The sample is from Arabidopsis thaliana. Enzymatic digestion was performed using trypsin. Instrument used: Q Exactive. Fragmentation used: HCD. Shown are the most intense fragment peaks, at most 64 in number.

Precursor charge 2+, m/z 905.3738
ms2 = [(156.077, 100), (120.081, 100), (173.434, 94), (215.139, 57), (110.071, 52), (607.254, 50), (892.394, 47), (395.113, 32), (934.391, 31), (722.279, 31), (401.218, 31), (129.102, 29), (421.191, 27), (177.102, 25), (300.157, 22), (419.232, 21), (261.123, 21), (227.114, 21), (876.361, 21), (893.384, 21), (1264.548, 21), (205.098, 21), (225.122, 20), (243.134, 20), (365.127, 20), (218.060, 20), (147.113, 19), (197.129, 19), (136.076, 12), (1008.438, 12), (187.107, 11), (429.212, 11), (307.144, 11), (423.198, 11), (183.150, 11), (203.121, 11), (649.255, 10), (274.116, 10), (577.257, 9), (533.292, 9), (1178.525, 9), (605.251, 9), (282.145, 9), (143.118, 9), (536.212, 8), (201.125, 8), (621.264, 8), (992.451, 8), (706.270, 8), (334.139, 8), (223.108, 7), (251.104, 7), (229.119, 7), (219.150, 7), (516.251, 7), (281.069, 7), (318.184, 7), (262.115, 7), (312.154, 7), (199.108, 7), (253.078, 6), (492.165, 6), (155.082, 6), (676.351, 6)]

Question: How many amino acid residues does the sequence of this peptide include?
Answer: 15 residues in total.

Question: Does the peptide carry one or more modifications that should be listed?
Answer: Yes, report carbamidomethylation on C2.

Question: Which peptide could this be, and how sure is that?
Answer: GC(cam)FFHGLDPYEEMAH
Chance of being right: 99%
Alternatives: n/a

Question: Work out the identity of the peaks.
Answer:
* 110.071 = immonium H
* 120.081 = immonium F
* 136.076 = immonium Y
* 156.077 = y1+
* 218.060 = b2+
* 227.114 = y2+
* 365.127 = b3+
* 423.198 = internal HGLD
* 621.264 = a5+
* 649.255 = b5+
* 706.270 = b6+
* 876.361 = y7+
* 934.391 = b8+